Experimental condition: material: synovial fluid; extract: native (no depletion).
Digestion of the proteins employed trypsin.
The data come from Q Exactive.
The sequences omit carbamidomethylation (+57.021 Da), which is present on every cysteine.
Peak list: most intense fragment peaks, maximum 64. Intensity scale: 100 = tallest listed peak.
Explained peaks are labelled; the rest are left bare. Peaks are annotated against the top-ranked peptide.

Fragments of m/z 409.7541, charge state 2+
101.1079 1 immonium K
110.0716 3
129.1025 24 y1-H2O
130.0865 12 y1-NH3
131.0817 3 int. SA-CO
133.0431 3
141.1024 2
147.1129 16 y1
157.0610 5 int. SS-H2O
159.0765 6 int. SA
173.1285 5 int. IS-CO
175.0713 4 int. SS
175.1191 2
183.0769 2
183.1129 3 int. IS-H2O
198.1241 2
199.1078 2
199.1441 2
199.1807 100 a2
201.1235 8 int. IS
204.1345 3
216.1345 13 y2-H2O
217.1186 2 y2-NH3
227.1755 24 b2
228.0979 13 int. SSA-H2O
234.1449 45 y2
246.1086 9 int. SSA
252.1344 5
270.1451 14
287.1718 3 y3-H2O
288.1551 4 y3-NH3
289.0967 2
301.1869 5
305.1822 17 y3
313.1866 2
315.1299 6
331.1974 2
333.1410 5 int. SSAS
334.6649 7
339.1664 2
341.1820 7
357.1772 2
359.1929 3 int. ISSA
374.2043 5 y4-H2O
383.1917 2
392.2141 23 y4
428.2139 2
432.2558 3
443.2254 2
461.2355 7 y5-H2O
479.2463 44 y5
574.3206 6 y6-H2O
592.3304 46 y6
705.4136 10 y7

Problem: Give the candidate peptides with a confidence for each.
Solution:
1. LLISSASK: 99%

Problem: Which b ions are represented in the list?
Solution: b2.

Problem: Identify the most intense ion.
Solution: That peak, m/z 199.1807, is a2: the first 2 residues (LL), charge 1+, minus CO.

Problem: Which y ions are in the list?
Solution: y1, y2, y3, y4, y5, y6 and y7.